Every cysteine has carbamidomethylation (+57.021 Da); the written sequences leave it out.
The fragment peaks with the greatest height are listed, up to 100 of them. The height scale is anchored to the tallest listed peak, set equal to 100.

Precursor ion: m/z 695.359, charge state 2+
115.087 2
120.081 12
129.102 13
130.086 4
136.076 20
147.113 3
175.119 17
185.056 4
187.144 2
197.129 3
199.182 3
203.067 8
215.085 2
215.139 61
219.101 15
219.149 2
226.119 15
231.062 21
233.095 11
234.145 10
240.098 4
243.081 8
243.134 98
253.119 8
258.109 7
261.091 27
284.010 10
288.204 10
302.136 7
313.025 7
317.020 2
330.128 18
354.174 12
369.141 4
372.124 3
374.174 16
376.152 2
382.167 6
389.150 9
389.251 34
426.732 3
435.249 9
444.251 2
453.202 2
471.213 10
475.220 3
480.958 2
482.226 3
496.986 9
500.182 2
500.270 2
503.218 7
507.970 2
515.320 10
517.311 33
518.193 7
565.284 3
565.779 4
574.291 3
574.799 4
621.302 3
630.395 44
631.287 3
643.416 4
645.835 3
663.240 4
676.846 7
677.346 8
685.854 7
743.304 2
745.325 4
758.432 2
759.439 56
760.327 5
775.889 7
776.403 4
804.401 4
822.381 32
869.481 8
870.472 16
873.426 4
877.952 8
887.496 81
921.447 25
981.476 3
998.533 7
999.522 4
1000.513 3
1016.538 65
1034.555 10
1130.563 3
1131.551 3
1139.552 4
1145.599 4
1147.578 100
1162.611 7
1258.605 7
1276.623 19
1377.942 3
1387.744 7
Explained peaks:
y1 +R: 175.119
y2 +L: 288.204
y3 +T: 389.251
y4 +Q: 517.311
y5 +L: 630.395
y6 +E: 759.439
y7 +Q: 887.496
y7²⁺: 444.251
y8 +E: 1016.538
y9 +M: 1147.578
y9²⁺: 574.291
y10 +E: 1276.623
b2 +IE: 243.134
b3 +M: 374.174
b4 +E: 503.218
b6 +QE: 760.327
y7-H2O: 869.481
y7-NH3: 870.472
y7-H2O²⁺: 435.249
y8-H2O: 998.533
y9-NH3: 1130.563
y9-H2O²⁺: 565.284
y9-NH3²⁺: 565.779
y10-H2O: 1258.605
a2: 215.139
a4: 475.220
internal EM-CO: 233.095
internal EQ-H2O: 240.098
internal EM-H2O: 243.081
internal EQ: 258.109
internal EM: 261.091
internal MEQ: 389.150
internal EMEQ: 518.193
Candidate: IEMEQELQTLR (prob. 99%)
Mods: none
Calculated mass: 1388.6970 Da
Protein match: Protein FAM184A (FAM184A, Q8NB25)
Position in protein: 797-807
Order taken from the database: none

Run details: The sample analysed here came from Homo sapiens. The protease used was trypsin. Frag. method: HCD.